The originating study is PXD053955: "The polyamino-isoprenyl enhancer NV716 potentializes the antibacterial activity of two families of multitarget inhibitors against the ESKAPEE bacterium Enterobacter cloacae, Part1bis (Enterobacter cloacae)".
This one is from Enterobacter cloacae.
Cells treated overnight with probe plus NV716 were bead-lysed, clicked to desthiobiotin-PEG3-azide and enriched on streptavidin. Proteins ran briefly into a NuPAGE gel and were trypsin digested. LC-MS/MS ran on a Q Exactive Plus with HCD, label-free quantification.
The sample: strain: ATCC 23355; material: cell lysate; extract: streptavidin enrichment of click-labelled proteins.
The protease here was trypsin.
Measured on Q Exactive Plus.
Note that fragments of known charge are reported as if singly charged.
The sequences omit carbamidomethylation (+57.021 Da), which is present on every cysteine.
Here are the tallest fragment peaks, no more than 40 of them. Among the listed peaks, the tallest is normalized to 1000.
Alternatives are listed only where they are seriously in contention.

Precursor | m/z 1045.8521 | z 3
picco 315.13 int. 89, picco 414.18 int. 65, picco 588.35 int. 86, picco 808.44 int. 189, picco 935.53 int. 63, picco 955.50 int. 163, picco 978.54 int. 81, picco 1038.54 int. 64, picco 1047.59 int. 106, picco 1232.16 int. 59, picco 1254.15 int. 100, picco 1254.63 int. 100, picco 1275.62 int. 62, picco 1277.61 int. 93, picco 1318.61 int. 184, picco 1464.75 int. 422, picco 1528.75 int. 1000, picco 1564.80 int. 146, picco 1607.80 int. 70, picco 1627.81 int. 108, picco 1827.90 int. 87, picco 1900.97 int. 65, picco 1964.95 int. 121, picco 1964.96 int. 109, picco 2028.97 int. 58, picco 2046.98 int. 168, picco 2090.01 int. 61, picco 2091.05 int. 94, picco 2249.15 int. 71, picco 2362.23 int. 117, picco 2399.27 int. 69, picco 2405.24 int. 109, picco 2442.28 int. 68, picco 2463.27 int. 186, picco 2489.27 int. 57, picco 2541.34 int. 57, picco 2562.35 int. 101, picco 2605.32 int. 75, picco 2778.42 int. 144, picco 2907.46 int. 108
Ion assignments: none made
Suggested sequence: no peptide assigned
Neutral mass: 3134.534 Da